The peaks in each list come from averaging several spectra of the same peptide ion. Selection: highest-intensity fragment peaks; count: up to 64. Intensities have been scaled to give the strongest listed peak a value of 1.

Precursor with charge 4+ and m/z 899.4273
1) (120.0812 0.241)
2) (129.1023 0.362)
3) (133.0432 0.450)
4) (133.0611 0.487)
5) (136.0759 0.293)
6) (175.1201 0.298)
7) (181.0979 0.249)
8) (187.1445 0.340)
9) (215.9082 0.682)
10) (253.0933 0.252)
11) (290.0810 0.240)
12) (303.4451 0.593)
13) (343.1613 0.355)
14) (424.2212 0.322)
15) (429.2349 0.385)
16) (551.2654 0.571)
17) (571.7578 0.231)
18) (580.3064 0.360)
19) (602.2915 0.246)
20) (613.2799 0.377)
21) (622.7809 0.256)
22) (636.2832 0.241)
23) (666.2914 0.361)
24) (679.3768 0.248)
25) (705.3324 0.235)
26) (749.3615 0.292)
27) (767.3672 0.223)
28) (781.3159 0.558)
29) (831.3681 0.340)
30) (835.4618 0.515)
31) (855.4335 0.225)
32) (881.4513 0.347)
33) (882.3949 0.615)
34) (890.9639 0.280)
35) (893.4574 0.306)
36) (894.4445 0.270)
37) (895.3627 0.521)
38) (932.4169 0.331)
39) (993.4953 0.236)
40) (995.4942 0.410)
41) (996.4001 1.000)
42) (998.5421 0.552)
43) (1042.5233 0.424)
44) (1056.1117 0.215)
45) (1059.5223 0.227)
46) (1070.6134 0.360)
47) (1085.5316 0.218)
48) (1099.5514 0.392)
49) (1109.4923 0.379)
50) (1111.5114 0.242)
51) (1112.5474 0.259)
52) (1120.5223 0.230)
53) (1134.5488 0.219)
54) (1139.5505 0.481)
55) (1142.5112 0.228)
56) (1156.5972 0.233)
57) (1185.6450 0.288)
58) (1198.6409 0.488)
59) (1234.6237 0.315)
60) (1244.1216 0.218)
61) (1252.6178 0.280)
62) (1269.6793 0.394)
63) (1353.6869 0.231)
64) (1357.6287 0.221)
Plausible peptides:
  GGHTEATIDLM(ox)TLAGFKPAGVLC(cam)ELTNDDGTM(ox)AR, probability 90%
Modified residues: oxidation on M11, carbamidomethylation on C23 and oxidation on M32; Molecular formula: C150H244N42O54S3; Cleavages seen: 12 of 33; Protein match: 3,4-dihydroxy-2-butanone 4-phosphate synthase (ribB, P0A7J0); Protein's organism: Escherichia coli; Order not shown by the fragments: G1-I8, T12-V21, L22-E24, G30-A33
Peak assignments: y1 (175.1201), y5 (551.2654), y6 (666.2914), y7 (781.3159), y8 (895.3627), y9 (996.4001), y10 (1109.4923), b8 (767.3672), b9 (882.3949), b10 (995.4942), b11 (1142.5112), b11++ (571.7578), b21++ (1042.5233), y6-CH4SO (602.2915), y8-CH4SO (831.3681), y9-CH4SO (932.4169), y21-NH3++ (1111.5114), b7-H2O (636.2832), b8-H2O (749.3615), b12-H2O++ (613.2799), b14-H2O++ (705.3324), b24-H2O++ (1234.6237), imm F (120.0812), imm C(cam) (133.0432)

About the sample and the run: Species: Escherichia coli. Fragment ions were generated by HCD.